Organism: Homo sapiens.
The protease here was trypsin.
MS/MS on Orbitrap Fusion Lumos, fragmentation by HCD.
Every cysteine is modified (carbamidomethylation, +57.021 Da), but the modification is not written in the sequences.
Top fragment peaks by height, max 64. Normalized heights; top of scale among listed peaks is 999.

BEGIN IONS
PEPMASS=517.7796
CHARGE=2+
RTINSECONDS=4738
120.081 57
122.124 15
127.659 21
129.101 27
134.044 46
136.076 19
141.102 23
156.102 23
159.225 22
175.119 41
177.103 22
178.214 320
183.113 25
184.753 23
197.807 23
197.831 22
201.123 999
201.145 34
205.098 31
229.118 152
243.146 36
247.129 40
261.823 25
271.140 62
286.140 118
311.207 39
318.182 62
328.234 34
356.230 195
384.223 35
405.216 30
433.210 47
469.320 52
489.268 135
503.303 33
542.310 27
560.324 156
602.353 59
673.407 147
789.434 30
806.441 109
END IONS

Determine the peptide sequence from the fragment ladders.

The 2+ precursor at m/z 517.7796 corresponds to a neutral mass of 1033.545 Da.

Take water plus a proton (19.018) as the start and read the y series from the C-terminus:
y1 134.044: +115.026 = D
y2 247.129: +113.085 = L/I
y? 489.268: +242.139 = a gap that fits E + L/I, or K + N (order open)
y? 602.353: +113.085 = L/I
y? 806.441: +204.088 = a gap that fits F + G (order open)
Remainder from the last y ion to MH+: 228.11 = a gap that fits D + L/I, or E + V, or M + P (order open)

In the b series, reading runs from the N-terminus and begins at a proton (1.007):
b2 229.118: +228.111 = a gap that fits D + L/I, or E + V, or M + P (order open)
b3 286.140: +57.022 = G
b4 433.210: +147.070 = F

What the steps support is <228.111>GFL<242.139>LD; they leave the rest open. I and L are not distinguished.

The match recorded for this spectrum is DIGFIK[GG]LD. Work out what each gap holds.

- DI: calculated 228.111, observed 228.111
- K[GG]: calculated 242.138, observed 242.139
Whole peptide: calculated 1033.544 Da, measured 1033.545.

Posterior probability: 0.99
Fragment assignments: [(201.123, "a2"), (356.230, "IK[GG] internal"), (560.324, "GFIK[GG] internal"), (229.118, "b2"), (489.268, "y3"), (286.140, "b3"), (806.441, "y6"), (318.182, "IGF internal"), (602.353, "y4"), (120.081, "imm(F)"), (433.210, "b4"), (134.044, "y1"), (247.129, "y2"), (328.234, "IK[GG]-CO internal"), (205.098, "GF internal"), (405.216, "a4"), (177.103, "GF-CO internal")]